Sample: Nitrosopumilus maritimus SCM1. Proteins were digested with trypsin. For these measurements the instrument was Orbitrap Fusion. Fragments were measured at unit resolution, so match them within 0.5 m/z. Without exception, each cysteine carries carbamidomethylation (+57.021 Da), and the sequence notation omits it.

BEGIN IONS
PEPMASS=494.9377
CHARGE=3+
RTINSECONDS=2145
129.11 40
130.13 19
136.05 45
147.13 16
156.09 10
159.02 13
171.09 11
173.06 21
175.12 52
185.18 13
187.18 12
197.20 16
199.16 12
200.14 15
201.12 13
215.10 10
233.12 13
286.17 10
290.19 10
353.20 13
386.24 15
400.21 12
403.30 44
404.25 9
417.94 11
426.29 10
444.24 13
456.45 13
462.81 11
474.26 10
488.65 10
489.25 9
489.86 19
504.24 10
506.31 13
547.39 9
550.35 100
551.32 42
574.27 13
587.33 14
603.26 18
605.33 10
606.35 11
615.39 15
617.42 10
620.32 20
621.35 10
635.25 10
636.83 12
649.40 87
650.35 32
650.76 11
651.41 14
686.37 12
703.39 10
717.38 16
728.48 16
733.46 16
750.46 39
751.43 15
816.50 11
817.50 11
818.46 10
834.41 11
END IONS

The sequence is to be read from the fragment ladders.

Precursor (3+) at m/z 494.9377: neutral mass 1481.791 Da.

Take water plus a proton (19.018) as the start and read the y series from the C-terminus:
y1 175.12: +156.10 = R
y2 290.19: +115.07 = D
y3 403.30: +113.11 = L/I
y4 550.35: +147.05 = F
y5 649.40: +99.05 = V
y6 750.46: +101.06 = T
From the last y ion to the intact peptide (MH+): 732.34 = a gap of unknown composition

The b series is read from the N-terminus and starts from a proton (1.007):
b? 506.31: +505.30 = a gap of unknown composition
b? 620.32: +114.01 = N
b? 733.46: +113.14 = L/I
b? 834.41: +100.95 = T

Sequence with mass gaps: {505.30}NLTVFLDR. Read L as L or I.

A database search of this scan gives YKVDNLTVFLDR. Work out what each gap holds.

The gap of 505.30 is YKVD, calculated 505.254.
The whole peptide comes to 1481.788 Da, against 1481.791 measured.

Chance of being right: 0.99
Interpreted peaks:
- y4, 550.35
- y5, 649.40
- y1, 175.12
- imm(Y), 136.05
- y3, 403.30
- y4 13C, 551.32
- y6, 750.46
- y5 13C, 650.35
- b5, 620.32
- b6, 733.46
- y6 13C, 751.43
- y3-NH3, 386.24
- b4, 506.31
- b7-H2O, 816.50
- b7, 834.41
- b7²⁺, 417.94
- y2, 290.19
- b5 13C, 621.35
- y3 13C, 404.25